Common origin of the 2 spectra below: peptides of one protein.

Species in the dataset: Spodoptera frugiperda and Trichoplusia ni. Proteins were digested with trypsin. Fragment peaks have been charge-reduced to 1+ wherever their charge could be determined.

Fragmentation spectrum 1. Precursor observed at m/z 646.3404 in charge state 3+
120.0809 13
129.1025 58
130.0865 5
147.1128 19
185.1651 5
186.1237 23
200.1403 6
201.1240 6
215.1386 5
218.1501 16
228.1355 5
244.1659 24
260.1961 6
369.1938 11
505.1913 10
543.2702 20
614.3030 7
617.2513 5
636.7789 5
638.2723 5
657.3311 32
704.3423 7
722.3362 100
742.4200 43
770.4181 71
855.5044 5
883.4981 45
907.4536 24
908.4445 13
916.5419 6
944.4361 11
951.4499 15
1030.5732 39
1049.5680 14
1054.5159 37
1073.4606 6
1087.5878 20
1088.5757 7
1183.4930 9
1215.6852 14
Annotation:
147.1128	y1 +K
218.1501	y2 +A
722.3362	y6
907.4536	y8 +GK
1054.5159	y9 +F
657.3311	b6
770.4181	b7 +I
883.4981	b8 +L
1030.5732	b9 +F
1087.5878	b10 +G
1215.6852	b11 +K
129.1025	y1-H2O
130.0865	y1-NH3
200.1403	y2-H2O
201.1240	y2-NH3
244.1659	a3
742.4200	a7
855.5044	a8
186.1237	GK internal
215.1386	TI internal
228.1355	NI internal
505.1913	PYDE internal
120.0809	imm. F
Ranked matches: {"GTIRDNILFGKPYDEAK": "secure, 99%"}

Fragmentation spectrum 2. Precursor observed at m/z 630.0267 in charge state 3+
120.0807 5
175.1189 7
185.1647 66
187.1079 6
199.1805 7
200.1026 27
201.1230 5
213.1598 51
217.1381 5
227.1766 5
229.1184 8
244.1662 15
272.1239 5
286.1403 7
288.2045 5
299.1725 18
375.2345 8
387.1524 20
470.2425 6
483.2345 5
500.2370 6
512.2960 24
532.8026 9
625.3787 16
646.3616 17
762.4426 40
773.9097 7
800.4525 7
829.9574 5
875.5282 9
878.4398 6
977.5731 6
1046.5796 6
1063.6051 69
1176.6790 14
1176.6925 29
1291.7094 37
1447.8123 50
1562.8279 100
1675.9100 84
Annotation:
175.1189	y1 +R
288.2045	y2 +L
375.2345	y3 +S
512.2960	y4 +H
625.3787	y5 +L
762.4426	y6 +H
875.5282	y7 +L
1063.6051	y9 +ST
1176.6790	y10 +I
1291.7094	y11 +D
646.3616	y11++
1447.8123	y13 +GV
1562.8279	y14 +D
1675.9100	y15 +I
213.1598	b2 +VL
1046.5796	y9-NH3
829.9574	y15-NH3++
185.1647	a2
199.1805	LI-CO internal
201.1230	IS internal
227.1766	LI internal
229.1184	ID internal
272.1239	DGV internal
286.1403	IDG internal
387.1524	DGVD internal
Ranked matches: {"VLIDGVDISTLHLHSLR": "secure, 99%"}

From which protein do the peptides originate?
ABC-type xenobiotic transporter (LOC113497169, A0A7E5VW85, Trichoplusia ni).